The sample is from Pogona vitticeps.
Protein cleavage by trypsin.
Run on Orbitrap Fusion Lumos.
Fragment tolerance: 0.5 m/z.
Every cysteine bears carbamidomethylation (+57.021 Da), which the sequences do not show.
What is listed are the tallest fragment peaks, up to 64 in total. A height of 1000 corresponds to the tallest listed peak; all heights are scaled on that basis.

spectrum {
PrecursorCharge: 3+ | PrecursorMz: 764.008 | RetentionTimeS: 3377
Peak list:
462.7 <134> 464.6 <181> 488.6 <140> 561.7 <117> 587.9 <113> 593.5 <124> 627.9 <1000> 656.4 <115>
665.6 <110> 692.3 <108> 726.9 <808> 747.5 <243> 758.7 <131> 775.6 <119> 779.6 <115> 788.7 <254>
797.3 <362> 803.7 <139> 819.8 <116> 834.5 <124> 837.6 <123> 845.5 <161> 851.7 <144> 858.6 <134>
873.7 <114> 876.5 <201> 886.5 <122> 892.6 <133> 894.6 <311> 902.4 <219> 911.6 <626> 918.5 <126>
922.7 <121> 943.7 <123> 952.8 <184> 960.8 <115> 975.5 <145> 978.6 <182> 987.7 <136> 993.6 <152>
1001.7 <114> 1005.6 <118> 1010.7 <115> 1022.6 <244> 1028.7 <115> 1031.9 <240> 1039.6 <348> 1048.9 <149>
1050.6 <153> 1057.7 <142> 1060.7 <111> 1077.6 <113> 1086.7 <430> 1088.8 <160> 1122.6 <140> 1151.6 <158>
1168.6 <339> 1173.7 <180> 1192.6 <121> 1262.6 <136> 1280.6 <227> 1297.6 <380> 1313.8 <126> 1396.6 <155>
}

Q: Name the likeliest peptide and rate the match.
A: TSLADVCFVEEQNAVYCER (99%)

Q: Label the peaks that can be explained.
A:
b9-18^2 or b5: 488.6
b7 or b13^2: 747.5
y6: 797.3
b8-18: 876.5
b8: 894.6
y14^2: 902.4
y7: 911.6
b9: 993.6
y8-17: 1022.6
y8: 1039.6
b10: 1122.6
y9: 1168.6
y10: 1297.6
y11: 1396.6

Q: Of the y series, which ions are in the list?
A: y6, y7, y8, y9, y10, y11 and y14.